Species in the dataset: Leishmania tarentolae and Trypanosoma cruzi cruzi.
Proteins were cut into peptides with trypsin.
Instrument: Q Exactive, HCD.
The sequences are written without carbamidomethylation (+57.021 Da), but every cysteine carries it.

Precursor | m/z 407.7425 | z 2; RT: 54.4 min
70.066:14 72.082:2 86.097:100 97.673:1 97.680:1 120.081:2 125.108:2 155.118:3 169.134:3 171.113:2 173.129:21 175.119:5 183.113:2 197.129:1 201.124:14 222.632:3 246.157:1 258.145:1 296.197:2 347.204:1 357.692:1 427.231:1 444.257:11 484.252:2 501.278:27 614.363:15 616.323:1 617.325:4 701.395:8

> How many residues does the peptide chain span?
Number of residues: 8.

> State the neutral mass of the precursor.
813.470 Da, the result of (m/z minus 1.00728) times 2.

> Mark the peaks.
175.119 = y1; 246.157 = y2; 347.204 = y3; 444.257 = y4; 222.632 = y4^2; 501.278 = y5; 614.363 = y6; 701.395 = y7; 201.124 = b2; 427.231 = y4-17; 484.252 = y5-17; 183.113 = b2-18; 296.197 = b3-18; 173.129 = a2; 171.113 = int. LG; 258.145 = int. SLG; 70.066 = P immonium; 86.097 = L/I immonium

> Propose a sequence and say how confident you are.
  LSLGPTAR: secure, 99%

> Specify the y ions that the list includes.
y1, y2, y3, y4, y5, y6 and y7.